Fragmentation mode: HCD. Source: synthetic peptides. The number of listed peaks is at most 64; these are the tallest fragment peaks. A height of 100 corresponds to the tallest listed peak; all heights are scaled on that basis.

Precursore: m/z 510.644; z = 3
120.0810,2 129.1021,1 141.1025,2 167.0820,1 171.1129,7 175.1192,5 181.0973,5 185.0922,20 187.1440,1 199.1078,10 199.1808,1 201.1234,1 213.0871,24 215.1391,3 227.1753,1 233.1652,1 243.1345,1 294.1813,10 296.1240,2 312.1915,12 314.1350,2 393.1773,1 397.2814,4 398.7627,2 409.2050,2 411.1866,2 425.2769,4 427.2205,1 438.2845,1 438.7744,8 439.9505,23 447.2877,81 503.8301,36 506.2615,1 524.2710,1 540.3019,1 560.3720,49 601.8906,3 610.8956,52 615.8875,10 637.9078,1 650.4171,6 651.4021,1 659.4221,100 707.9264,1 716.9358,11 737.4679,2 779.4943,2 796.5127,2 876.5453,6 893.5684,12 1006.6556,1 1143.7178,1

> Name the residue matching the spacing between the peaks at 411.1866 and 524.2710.
Peak-to-peak difference 113.0844; matches leucine or isoleucine (L/I), residue mass 113.0841.

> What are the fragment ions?
| m/z | ion |
|---|---|
| 171.11 | PT-CO internal |
| 175.12 | y1 |
| 181.10 | PT-H2O internal |
| 185.09 | a2 |
| 187.14 | TL-CO internal |
| 199.11 | PT internal |
| 199.18 | LL-CO internal |
| 213.09 | b2 |
| 215.14 | TL internal |
| 227.18 | LL internal |
| 294.18 | PTL-H2O internal |
| 296.12 | DPT-H2O internal |
| 312.19 | PTL internal |
| 314.14 | DPT internal |
| 393.18 | b4-H2O |
| 398.76 | y7²⁺ |
| 411.19 | b4 |
| 425.28 | PTLL internal |
| 427.22 | DPTL internal |
| 438.28 | PALR internal |
| 438.77 | y8-NH3²⁺ |
| 439.95 | y12³⁺ |
| 447.29 | y8²⁺ |
| 503.83 | y9²⁺ |
| 506.26 | b5-H2O |
| 524.27 | b5 |
| 560.37 | y10²⁺ |
| 601.89 | y11-H2O²⁺ |
| 610.90 | y11²⁺ |
| 650.42 | y12-H2O²⁺ |
| 659.42 | y12²⁺ |
| 707.93 | y13-H2O²⁺ |
| 716.94 | y13²⁺ |
| 779.49 | y7-NH3 |
| 796.51 | y7 |
| 876.55 | y8-NH3 |
| 893.57 | y8 |
| 1006.66 | y9 |

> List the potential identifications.
1. PDPTLLPPALRALR - high, 99%